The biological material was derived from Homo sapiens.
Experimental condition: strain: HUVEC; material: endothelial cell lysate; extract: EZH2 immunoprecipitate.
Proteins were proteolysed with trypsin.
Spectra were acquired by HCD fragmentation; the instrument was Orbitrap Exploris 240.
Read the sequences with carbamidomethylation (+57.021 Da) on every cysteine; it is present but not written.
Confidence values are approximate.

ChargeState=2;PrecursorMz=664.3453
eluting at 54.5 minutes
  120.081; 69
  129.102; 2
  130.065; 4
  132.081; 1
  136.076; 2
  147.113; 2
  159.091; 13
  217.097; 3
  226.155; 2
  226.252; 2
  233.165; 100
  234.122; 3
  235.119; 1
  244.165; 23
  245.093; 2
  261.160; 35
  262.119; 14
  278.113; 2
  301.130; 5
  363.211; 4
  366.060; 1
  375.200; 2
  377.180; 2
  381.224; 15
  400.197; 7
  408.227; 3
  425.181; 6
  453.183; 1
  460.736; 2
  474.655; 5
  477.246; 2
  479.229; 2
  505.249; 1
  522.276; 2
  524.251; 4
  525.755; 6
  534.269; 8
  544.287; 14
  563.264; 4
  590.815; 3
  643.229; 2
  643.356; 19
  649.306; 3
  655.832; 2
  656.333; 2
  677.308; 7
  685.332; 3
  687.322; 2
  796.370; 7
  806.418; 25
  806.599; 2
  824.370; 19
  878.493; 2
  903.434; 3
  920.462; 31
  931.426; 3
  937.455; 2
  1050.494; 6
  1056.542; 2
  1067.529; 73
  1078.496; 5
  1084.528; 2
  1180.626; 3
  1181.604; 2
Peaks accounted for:
120.081 → F immonium
129.102 → y1-H2O
136.076 → Y immonium
147.113 → y1
226.155 → y2-H2O
233.165 → a2
234.122 → internal FN-CO
235.119 → internal HP
244.165 → y2
261.160 → b2
262.119 → internal FN
278.113 → internal NY
301.130 → internal YH
363.211 → y3-H2O
375.200 → internal IFN
377.180 → internal NYV
381.224 → y3
400.197 → internal VYH
408.227 → b3
425.181 → internal FNY
460.736 → y7^2
505.249 → b4-NH3
522.276 → b4
524.251 → internal FNYV
525.755 → y8-NH3^2
534.269 → y8^2
544.287 → y4
563.264 → internal YVYH
590.815 → y9^2
643.356 → y5
655.832 → precursor-NH3^2
656.333 → precursor-NH3^2 isotope
685.332 → b5
806.418 → y6
903.434 → y7-NH3
920.462 → y7
1050.494 → y8-NH3
1067.529 → y8
1084.528 → b8
Top candidate: FIFNYVYHPK
Posterior probability: 99%
Chemical formula: C68H90N14O14
Mass error: -0.0 ppm
Species: Homo sapiens
Precursor neutral mass: 1326.676 Da
Order not fixed by the main ion series: none